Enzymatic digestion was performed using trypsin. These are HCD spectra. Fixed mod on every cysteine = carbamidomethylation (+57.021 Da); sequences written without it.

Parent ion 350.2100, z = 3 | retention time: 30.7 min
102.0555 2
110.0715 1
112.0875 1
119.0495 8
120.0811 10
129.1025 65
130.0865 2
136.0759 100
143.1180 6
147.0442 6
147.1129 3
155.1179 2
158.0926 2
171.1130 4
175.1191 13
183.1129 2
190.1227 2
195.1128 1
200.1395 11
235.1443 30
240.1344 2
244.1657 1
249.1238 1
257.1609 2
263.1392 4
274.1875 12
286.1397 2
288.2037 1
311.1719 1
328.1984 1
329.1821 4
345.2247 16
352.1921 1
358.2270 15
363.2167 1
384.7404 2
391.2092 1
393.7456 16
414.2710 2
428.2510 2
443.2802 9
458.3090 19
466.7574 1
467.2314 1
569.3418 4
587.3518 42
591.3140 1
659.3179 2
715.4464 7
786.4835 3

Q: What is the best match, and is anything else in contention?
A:
#1 YVAKELAVR, 99%

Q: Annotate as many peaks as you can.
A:
* 175.1191 = y1+
* 274.1875 = y2+
* 345.2247 = y3+
* 458.3090 = y4+
* 587.3518 = y5+
* 715.4464 = y6+
* 358.2270 = y6++
* 786.4835 = y7+
* 393.7456 = y7++
* 443.2802 = y8++
* 263.1392 = b2+
* 591.3140 = b5+
* 158.0926 = y1-NH3+
* 257.1609 = y2-NH3+
* 328.1984 = y3-NH3+
* 569.3418 = y5-H2O+
* 384.7404 = y7-H2O++
* 235.1443 = a2+
* 143.1180 = internal VA-CO
* 171.1130 = internal VA
* 200.1395 = internal AK
* 311.1719 = internal AKE-H2O
* 329.1821 = internal AKE
* 428.2510 = internal VAKE
* 102.0555 = E immonium
* 112.0875 = R-NH3 immonium
* 136.0759 = Y immonium

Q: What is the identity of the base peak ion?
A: m/z 136.0759 corresponds to Y immonium, i.e. the immonium ion of tyrosine.

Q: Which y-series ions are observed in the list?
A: y1, y2, y3, y4, y5, y6, y7 and y8.